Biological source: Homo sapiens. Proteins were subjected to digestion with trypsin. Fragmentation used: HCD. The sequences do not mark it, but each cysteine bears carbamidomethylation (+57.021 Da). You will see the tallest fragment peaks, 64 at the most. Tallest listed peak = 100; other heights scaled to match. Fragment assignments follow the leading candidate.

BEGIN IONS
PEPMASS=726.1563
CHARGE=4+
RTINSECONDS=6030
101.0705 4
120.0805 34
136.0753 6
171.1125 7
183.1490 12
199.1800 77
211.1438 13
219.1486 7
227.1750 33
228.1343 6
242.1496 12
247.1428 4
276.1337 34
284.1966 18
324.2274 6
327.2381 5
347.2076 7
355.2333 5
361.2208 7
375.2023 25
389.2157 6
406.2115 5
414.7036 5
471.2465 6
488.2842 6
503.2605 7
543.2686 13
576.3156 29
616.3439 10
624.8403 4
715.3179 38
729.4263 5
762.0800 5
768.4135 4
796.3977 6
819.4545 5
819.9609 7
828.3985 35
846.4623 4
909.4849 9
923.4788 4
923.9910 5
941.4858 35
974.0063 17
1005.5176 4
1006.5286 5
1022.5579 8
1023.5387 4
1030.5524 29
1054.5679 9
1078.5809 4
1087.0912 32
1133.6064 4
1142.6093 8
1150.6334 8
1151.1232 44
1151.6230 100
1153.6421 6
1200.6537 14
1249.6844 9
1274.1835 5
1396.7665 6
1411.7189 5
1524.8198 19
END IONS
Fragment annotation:
* 101.0705 = immonium Q
* 120.0805 = immonium F
* 136.0753 = immonium Y
* 171.1125 = internal LG
* 183.1490 = internal LP-CO
* 199.1800 = a_2
* 211.1438 = internal LP
* 219.1486 = internal FV-CO
* 227.1750 = b_2
* 228.1343 = internal VQ
* 242.1496 = internal QI
* 247.1428 = internal FV
* 276.1337 = internal GAF
* 284.1966 = b_3
* 324.2274 = internal LPI
* 327.2381 = a_4
* 355.2333 = b_4
* 375.2023 = internal FVQ
* 389.2157 = internal LGAF
* 406.2115 = y_3
* 414.7036 = y_7++
* 471.2465 = y_8++
* 488.2842 = internal FVQI
* 543.2686 = y_4
* 576.3156 = y_10++
* 715.3179 = y_6
* 729.4263 = b_7
* 819.4545 = b_14++
* 819.9609 = b_14++ isotope
* 828.3985 = y_7
* 923.4788 = y_15++
* 941.4858 = y_8
* 974.0063 = y_16++
* 1030.5524 = y_17++
* 1054.5679 = y_9
* 1078.5809 = y_18-NH3++
* 1087.0912 = y_18++
* 1133.6064 = y_10-H2O
* 1142.6093 = y_19-NH3++
* 1151.1232 = y_19++
* 1151.6230 = y_10
* 1200.6537 = y_20++
* 1274.1835 = y_21++
Proposed peptide: ILGAFVQIITFRDYLPILLGDHMQK
How sure: high
Monoisotopic mass: 2900.5986 Da
Mass error: -0.9 ppm
Bonds covered: 17 of 24
Source protein: Lactoperoxidase (LPO, P22079)
Position in protein: 416-440
Observed mass: 2900.596 Da
Stretches of unproven order: F11-Y14, G20-D21, M23-K25